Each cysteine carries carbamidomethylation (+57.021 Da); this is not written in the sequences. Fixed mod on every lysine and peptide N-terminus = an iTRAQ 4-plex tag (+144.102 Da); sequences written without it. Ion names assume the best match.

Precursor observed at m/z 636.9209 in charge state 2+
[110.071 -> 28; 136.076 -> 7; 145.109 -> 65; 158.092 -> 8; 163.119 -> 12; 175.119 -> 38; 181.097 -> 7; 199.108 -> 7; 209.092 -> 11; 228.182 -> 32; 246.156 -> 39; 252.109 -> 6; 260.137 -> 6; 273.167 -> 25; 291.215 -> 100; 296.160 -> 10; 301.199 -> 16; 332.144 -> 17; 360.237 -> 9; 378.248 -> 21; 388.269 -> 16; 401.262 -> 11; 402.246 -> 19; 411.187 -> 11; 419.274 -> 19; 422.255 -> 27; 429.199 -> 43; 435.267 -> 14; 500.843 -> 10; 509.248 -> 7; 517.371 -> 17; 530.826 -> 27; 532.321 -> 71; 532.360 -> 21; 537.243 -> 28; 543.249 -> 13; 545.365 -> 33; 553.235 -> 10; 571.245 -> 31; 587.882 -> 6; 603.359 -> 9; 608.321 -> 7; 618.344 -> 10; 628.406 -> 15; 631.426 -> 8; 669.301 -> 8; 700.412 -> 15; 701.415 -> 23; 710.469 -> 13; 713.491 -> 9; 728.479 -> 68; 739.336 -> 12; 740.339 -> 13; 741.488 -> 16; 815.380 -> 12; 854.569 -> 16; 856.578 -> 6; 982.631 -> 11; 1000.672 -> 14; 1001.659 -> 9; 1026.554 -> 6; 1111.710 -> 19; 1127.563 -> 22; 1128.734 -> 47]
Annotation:
| m/z | ion |
|---|---|
| 291.215 | y1 |
| 728.479 | y5 |
| 145.109 | tag ion |
| 545.365 | b2 |
| 273.167 | b1 |
| 532.360 | y3 |
| 419.274 | y2 |
| 402.246 | y2-NH3 |
| 517.371 | a2 |
| 741.488 | b4 |
| 854.569 | b5 |
| 628.406 | prec-NH3²⁺ |
| 1000.672 | y6 |
| 401.262 | y2-H2O |
| 982.631 | b6 |
| 500.843 | y6²⁺ |
| 713.491 | a4 |
| 631.426 | y4 |
Best candidate: QKPVLQK
Confidence: 99%
PTMs: only the fixed ones; Monoisotopic mass: 1271.8291 Da; Share of listed intensity explained: 37%; Bond coverage: 6 of 6

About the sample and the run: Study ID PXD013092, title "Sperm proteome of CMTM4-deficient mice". The sample was sourced from Mus musculus. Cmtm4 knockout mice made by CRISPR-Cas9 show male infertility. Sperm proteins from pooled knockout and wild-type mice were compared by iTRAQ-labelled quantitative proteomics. Conditions of this sample: material: sperm; itraq mix: Cmtm4 knockout and wild type. The protease here was trypsin. The measurements were made on Q Exactive.